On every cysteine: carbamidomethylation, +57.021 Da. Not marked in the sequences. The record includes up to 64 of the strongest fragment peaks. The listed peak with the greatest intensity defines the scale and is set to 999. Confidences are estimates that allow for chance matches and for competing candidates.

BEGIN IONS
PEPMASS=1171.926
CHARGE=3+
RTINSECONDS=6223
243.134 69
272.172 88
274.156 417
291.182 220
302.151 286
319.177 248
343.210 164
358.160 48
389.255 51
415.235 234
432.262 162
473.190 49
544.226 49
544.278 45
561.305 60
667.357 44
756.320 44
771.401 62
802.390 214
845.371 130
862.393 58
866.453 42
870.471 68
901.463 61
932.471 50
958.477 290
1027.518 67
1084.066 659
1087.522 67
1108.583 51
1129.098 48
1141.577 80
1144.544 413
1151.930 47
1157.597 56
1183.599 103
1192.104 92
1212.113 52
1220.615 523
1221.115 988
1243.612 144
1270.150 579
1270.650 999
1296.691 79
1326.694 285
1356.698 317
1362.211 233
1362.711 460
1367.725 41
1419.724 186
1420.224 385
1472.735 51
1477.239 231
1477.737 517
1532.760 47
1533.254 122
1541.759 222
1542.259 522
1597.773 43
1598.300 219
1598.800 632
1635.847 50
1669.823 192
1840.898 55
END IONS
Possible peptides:
  K[+43.0058]FLEDDAIVGTDIRVEPTDLVGEGVGCLEAPR (90%)
Mods: carbamylation on K1
Elemental formula: C151H245N41O53S
Share of listed intensity explained: 89%
Bond coverage: 22 of 31
Precursor neutral mass: 3512.756 Da
Stretches of unproven order: K1-F2, R14-E16, P17-D19, G26-E29, P31-R32
Peak assignments: 272.172 [y2], 343.210 [y3], 802.390 [y7], 901.463 [y8], 958.477 [y9], 1087.522 [y10], 1144.544 [y11], 1243.612 [y12], 1356.698 [y13], 1669.823 [y16], 1027.518 [y19 2+], 1084.066 [y20 2+], 1141.577 [y21 2+], 1192.104 [y22 2+], 1220.615 [y23 2+], 1270.150 [y24 2+], 1326.694 [y25 2+], 1362.211 [y26 2+], 1419.724 [y27 2+], 1477.239 [y28 2+], 1541.759 [y29 2+], 1598.300 [y30 2+], 319.177 [b2], 432.262 [b3], 561.305 [b4], 862.393 [b7], 1183.599 [y22-NH3 2+], 1532.760 [y29-H2O 2+], 1533.254 [y29-NH3 2+], 302.151 [b2-NH3], 415.235 [b3-NH3], 544.278 [b4-NH3], 845.371 [b7-NH3], 291.182 [a2], 243.134 [internal-LE], 358.160 [internal-LED], 473.190 [internal-LEDD], 1221.115 [y23 2+ isotope], 1270.650 [y24 2+ isotope], 1362.711 [y26 2+ isotope], 1420.224 [y27 2+ isotope], 1477.737 [y28 2+ isotope], 1542.259 [y29 2+ isotope], 1598.800 [y30 2+ isotope]

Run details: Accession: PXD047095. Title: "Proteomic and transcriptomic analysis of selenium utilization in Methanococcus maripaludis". The biological material was derived from Methanococcus maripaludis. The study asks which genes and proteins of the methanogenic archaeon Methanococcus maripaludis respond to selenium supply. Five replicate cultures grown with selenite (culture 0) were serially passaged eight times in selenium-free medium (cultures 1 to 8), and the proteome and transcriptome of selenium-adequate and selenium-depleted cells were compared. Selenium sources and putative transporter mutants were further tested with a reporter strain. Recorded for this sample: strain: JJ (DSM 2067); genome: CP026606; material: cells; medium: McSe medium. Protease used: trypsin. MS/MS on Q Exactive, fragmentation by HCD.